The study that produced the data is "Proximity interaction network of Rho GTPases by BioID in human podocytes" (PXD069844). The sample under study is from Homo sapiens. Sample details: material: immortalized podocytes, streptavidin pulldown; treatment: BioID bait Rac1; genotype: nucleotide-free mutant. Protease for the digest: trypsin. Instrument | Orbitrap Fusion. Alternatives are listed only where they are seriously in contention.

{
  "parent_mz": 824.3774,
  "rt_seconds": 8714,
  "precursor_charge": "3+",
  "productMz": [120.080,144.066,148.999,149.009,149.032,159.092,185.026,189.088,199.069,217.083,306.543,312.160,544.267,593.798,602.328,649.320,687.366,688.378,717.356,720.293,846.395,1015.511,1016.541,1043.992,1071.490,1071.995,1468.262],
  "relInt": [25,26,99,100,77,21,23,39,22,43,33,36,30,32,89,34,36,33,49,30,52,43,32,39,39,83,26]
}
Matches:
#1 DTIGFDTLGHC(cm)FFLEDGIEQR (prob. 90%)
Error: -0.3 ppm | Backbone bonds with an ion: 5 of 20 | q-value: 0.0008 | Protein: Cell surface hyaluronidase CEMIP2 (CEMIP2, Q9UHN6) | Observed mass: 2470.110 Da
Marked peaks: 120.08 (F immonium), 189.09 (a2), 199.07 (b2-H2O), 217.08 (b2), 312.16 (b3-H2O), 602.33 (y5), 717.36 (y6), 846.40 (y7), 1071.49 (y18++), 1072.00 (y18++ 13C)